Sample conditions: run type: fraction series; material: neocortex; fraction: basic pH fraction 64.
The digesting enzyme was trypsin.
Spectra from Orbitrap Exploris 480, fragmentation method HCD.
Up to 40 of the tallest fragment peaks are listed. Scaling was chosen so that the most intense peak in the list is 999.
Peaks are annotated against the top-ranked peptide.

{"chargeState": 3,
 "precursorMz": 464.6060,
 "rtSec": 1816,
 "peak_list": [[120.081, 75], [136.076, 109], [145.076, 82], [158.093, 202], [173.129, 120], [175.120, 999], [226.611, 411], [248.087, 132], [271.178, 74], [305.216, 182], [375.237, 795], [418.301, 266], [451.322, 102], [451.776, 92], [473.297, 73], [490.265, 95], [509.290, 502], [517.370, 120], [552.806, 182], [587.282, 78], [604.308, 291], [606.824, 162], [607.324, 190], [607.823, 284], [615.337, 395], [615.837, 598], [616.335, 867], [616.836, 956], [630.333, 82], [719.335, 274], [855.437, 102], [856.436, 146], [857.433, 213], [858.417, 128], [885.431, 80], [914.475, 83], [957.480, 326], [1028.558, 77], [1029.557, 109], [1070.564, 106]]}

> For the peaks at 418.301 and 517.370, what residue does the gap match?
That is a gap of 99.069, so it matches valine (V) (residue mass 99.068).

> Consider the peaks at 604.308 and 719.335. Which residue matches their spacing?
The observed gap, 115.027, agrees with the residue mass of aspartate (D), 115.027.

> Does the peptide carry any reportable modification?
Yes, report a TMTpro tag on the N-terminus.

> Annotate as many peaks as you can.
158.09	y1-NH3
175.12	y1
271.18	y2-NH3
305.22	intact tag
375.24	y3
418.30	b1
451.78	b5^2+
490.27	y4
509.29	b6^2+
517.37	b2
552.81	b7^2+
587.28	y5-NH3
604.31	y5
719.34	y6
857.43	y7-H2O
858.42	y7-NH3
957.48	y8-NH3

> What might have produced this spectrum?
{"[TMTpro]-LVRDNDSLR": 0.99}